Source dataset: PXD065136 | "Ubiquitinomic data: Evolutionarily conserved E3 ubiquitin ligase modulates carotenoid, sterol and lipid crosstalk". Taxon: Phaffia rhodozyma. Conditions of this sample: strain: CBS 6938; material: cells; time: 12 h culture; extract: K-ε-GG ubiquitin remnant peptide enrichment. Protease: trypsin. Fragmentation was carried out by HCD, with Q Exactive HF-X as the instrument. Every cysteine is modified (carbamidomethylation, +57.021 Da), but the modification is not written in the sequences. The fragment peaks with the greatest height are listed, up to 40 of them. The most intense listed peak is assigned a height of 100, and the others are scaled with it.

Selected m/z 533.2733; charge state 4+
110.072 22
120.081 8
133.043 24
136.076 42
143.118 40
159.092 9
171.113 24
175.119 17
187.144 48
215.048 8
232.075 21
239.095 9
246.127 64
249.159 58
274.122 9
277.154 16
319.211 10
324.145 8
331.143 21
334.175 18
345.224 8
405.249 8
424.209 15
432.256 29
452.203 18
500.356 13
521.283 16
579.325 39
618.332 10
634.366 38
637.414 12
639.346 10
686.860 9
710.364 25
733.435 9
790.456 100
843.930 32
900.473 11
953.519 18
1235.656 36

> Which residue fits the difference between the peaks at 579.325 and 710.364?
The gap comes to 131.039. The residue that fits is methionine (M), residue mass 131.040.

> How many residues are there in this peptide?
Its length is 18 residues.

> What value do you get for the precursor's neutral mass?
Computed: 2129.064 Da. Method: (m/z − 1.00728) × 4.

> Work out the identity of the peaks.
y1 175.119; y3 345.224; y4 432.256; y5 579.325; y6 710.364; y10 1235.656; y10++ 618.332; y11++ 686.860; y14++ 843.930; y15++ 900.473; b2 171.113; b3 331.143; a2 143.118; internal GAWH 452.203; immonium H 110.072; immonium F 120.081; immonium C(cam) 133.043; immonium W 159.092

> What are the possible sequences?
VACIGAWHPSK(+114.04)VMFSVAR 99%
Likely co-fragmented peptide: LYGVIQAFR, 2+, precursor 533.81. Ions: b2 277.154; b3 334.175; y4 521.283; y5 634.366; y6 733.435; y7 790.456; y8 953.519